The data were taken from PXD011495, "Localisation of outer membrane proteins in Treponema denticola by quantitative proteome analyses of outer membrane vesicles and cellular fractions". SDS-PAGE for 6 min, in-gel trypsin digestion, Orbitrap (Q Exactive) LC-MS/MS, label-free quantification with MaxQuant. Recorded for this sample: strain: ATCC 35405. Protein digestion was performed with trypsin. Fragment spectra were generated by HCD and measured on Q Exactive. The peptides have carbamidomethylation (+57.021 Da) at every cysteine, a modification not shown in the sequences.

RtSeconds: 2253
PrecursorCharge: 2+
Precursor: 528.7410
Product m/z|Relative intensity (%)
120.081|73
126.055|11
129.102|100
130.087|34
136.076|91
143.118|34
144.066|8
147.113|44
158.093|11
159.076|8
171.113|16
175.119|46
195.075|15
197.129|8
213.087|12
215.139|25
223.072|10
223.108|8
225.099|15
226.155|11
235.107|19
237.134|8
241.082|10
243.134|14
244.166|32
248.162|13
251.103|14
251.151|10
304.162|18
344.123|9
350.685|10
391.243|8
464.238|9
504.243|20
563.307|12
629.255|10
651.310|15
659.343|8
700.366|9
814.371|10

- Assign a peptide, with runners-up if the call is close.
  QNYFAEER 0.99

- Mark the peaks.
  175.119 [y1], 304.162 [y2], 504.243 [y4], 651.310 [y5], 814.371 [y6], 158.093 [y1-NH3], 225.099 [b2-H2O], 120.081 [immonium F], 136.076 [immonium Y]

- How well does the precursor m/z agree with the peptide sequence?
  A theoretical m/z of 528.7409 puts the error at +0.2 ppm.

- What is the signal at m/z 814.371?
  The ion y6 accounts for m/z 814.371: the last 6 residues (YFAEER), charge 1+.

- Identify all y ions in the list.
  y1, y2, y4, y5 and y6.

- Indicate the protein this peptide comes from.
  Glycine reductase complex selenoprotein GrdB2 (grdB-2, Q73KU8), residues 177 to 184.